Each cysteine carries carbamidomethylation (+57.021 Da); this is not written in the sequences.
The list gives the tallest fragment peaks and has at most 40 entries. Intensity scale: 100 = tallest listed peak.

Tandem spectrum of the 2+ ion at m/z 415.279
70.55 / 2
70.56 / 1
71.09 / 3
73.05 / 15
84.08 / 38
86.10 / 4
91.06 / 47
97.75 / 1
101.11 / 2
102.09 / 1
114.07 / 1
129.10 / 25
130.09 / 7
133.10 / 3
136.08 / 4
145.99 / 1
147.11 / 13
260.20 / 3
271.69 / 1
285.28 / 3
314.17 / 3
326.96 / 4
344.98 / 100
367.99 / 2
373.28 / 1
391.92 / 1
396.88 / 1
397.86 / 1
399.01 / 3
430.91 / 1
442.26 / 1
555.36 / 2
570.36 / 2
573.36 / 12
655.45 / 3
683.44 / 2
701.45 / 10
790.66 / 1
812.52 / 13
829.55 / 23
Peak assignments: y1 +K 147.11, y2 +L 260.20, y3 +I 373.28, y5 +AE 573.36, y6 +K 701.45, b5 570.36, b6 +L 683.44, y1-H2O 129.10, y1-NH3 130.09, a1 101.11, a6 655.45, prec 829.55, immonium K-NH3 84.08, immonium L/I 86.10
Hits:
  KKAEILK: very high
Mods: none
Elemental formula: C38H72N10O10
Theoretical neutral mass: 828.5433 Da
Matched intensity: 40%
Bonds covered: 5 of 6
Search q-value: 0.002
Measured neutral mass: 828.543 Da

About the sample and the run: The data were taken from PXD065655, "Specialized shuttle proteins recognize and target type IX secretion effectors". Taxon: Flavobacterium johnsoniae. Sample details: strain: CJ1827 (streptomycin-resistant derivative of ATCC 17061); material: cell lysate; medium: Casitone Yeast Extract (CYE); extract: anti-GFP co-immunoprecipitation after DSSO cross-linking. The proteins underwent trypsin digestion. MS used: Q Exactive Plus. Fragments with a clear isotope pattern were recalculated as singly charged ions.